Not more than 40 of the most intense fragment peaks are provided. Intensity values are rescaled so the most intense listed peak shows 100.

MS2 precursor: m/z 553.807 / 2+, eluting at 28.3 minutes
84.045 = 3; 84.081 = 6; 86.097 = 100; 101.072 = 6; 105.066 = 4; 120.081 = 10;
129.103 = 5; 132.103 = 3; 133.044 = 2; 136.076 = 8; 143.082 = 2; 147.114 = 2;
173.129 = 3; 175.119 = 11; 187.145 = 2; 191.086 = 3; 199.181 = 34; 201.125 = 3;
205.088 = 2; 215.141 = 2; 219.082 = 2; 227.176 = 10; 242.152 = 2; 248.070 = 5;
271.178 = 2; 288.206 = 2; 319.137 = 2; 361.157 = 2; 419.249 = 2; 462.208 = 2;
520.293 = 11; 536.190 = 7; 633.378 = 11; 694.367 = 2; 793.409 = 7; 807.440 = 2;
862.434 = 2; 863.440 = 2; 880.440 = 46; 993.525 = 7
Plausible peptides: {"ILSC[+57.0215]LTMLR": "99%"}
Modifications: carbamidomethylation on C4
Formula: C47H87N13O13S2
Monoisotopic mass: 1105.5988 Da
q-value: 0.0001
What each peak is: 175.12 = y1 | 288.21 = y2 | 419.25 = y3 | 520.29 = y4 | 633.38 = y5 | 793.41 = y6 | 880.44 = y7 | 993.53 = y8 | 227.18 = b2 | 271.18 = y2-17 | 862.43 = y7-18 | 199.18 = a2 | 173.13 = int LS-28 | 187.15 = int LT-28 | 201.13 = int LS | 215.14 = int LT | 248.07 = int SC[+57.0215] | 361.16 = int LSC[+57.0215] | 86.10 = immonium L/I | 133.04 = immonium C(cam) | 863.44 = y7-18+i

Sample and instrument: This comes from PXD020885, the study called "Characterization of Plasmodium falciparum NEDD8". Sample organism: Saccharomyces cerevisiae. Enzyme: trypsin. The spectra come from Q Exactive HF, and fragmentation was by HCD.